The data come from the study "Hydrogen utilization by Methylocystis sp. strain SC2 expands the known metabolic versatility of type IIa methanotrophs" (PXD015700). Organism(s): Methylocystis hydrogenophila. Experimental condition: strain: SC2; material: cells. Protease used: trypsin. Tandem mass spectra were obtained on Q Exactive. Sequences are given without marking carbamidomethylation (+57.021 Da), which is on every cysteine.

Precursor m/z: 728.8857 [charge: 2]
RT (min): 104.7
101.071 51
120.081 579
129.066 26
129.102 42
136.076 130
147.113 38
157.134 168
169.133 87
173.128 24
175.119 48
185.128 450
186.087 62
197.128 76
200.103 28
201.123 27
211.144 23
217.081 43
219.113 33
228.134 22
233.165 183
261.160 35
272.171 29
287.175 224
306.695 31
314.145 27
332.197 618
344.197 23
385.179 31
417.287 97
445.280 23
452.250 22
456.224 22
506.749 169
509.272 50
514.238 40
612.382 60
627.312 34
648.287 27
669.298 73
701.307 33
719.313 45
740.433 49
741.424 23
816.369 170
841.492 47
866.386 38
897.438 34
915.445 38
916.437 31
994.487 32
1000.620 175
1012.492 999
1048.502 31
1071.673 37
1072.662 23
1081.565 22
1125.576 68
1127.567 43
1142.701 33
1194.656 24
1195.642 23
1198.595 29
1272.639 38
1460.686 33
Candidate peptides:
1. IAFIPVFCGSAFK (99%)
Molecular formula: C71H105N15O16S
Calculated mass: 1455.7584 Da
Intensity explained: 70%
Bonds covered: 9 of 12
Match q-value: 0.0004
Protein match: Elongation factor G (fusA, A0A3G8M7C7)
Protein positions: 252-264
Order taken from the database: I1-A2, S10-F12
Assignments: 1012.492 [y(9)], 332.197 [b(3)], 120.081 [Imm-F], 185.128 [b(2)], 233.165 [internal-FI-CO], 816.369 [y(7)], 506.749 [y(9)++], 157.134 [a(2)], 417.287 [a(4)], 169.133 [internal-PV-CO], 197.128 [internal-PV], 669.298 [y(6)], 1125.576 [y(10)], 509.272 [y(5)], 129.102 [y(1)-H2O], 1272.639 [y(11)], 915.445 [y(8)], 147.113 [y(1)], 261.160 [internal-FI], 219.113 [internal-AF], 994.487 [y(9)-H2O], 445.280 [b(4)], 211.144 [internal-IP], 344.197 [internal-PVF], 452.250 [y(4)]
Looks chimeric with: ALEEALVDFAGCAVIISHDR (3+), giving 175.119 [y(1)], 514.238 [y(4)], 1127.567 [y(10)], 1198.595 [y(11)], 1460.686 [y(13)]